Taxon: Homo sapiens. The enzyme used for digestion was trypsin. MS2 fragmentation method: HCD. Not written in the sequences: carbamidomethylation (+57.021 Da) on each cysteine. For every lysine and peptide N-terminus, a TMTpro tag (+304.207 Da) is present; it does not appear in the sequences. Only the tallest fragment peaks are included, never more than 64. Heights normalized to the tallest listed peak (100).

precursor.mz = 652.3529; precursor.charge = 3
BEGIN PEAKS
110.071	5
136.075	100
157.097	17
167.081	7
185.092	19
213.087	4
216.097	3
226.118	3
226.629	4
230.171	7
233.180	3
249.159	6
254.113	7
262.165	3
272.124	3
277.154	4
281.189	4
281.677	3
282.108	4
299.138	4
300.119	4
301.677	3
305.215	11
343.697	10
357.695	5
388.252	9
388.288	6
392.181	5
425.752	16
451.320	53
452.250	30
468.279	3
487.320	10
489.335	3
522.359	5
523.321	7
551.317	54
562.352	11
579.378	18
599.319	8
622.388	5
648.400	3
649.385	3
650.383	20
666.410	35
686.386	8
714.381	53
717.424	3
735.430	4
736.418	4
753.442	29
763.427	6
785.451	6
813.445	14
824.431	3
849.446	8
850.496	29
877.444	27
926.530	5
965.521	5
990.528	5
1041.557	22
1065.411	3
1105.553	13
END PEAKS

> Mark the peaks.
451.320: y(1) +K
579.378: y(2) +Q
666.410: y(3) +S
753.442: y(4) +S
850.496: y(5) +P
425.752: y(5)^2+
965.521: y(6) +D
452.250: b(1) +M[+15.9949]
551.317: b(2) +V
714.381: b(3) +Y
877.444: b(4) +Y
990.528: b(5) +L
1105.553: b(6) +D
562.352: y(2)-NH3
281.677: y(2)-NH3^2+
648.400: y(3)-H2O
649.385: y(3)-NH3
735.430: y(4)-H2O
736.418: y(4)-NH3
487.320: b(2)-CH4SO
650.383: b(3)-CH4SO
813.445: b(4)-CH4SO
926.530: b(5)-CH4SO
1041.557: b(6)-CH4SO
523.321: a(2)
686.386: a(3)
849.446: a(4)
157.097: internal PS-CO
167.081: internal PS-H2O
185.092: internal PS
213.087: internal DP
216.097: internal SQ
249.159: internal YL-CO
254.113: internal PSS-H2O
272.124: internal PSS
277.154: internal YL
282.108: internal DPS-H2O
300.119: internal DPS
392.181: internal YLD
136.075: imm Y
305.215: whole tag

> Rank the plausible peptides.
#1 M[+15.9949]VYYLDPSSQK, probability 99%

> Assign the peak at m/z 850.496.
The signal at m/z 850.496 corresponds to y(5), namely the last 5 residues (PSSQK), charge 1+.

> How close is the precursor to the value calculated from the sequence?
Theoretical m/z 652.3528; mass error +0.1 ppm.

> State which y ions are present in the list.
y1, y2, y3, y4, y5 and y6.